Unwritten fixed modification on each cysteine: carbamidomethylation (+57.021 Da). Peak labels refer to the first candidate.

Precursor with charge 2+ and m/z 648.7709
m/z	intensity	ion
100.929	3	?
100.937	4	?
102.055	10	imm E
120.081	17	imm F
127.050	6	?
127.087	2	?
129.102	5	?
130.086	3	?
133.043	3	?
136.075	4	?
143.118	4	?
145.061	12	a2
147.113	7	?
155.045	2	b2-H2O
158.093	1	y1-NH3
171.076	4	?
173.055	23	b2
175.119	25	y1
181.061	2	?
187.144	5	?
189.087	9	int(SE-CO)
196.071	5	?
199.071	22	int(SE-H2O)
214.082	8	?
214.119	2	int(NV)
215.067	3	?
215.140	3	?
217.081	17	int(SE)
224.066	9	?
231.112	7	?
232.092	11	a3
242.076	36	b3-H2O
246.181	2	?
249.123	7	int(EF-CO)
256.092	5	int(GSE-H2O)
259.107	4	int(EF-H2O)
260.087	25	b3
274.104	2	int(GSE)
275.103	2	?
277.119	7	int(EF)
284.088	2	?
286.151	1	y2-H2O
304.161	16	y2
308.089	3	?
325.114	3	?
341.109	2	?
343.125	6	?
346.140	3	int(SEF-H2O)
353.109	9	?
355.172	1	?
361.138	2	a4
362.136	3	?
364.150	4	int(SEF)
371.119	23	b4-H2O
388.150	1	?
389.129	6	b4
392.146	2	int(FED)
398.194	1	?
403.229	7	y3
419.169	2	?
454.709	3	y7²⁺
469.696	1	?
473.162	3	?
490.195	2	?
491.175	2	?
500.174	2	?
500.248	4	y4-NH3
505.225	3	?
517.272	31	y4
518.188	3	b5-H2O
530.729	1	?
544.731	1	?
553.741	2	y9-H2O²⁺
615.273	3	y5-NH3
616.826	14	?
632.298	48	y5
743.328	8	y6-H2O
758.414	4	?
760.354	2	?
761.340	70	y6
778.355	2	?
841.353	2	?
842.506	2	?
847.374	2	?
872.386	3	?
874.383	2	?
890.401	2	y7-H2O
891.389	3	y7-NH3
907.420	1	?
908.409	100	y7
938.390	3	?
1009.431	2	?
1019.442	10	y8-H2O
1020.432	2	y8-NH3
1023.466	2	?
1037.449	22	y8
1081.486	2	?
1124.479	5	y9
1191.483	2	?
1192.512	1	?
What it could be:
- DGSEFEDNVQ[Deamidated]R, almost certain
Chemical formula: C52H77N15O24
Monoisotopic mass: 1295.5266 Da
Cleavages seen: 9 of 10
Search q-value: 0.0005
Taxon: Dictyostelium discoideum

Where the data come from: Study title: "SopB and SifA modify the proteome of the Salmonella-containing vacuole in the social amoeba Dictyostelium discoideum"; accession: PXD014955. The study's record names Dictyostelium discoideum and Salmonella enterica subsp. enterica serovar Typhimurium str. 14028S. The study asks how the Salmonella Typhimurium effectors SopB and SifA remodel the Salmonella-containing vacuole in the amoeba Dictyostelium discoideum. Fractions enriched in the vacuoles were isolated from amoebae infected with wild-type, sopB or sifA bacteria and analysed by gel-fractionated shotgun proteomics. The sample: fraction: gel slice 7. Proteolysis was carried out with trypsin. Tandem mass spectra were obtained on Q Exactive by means of HCD fragmentation.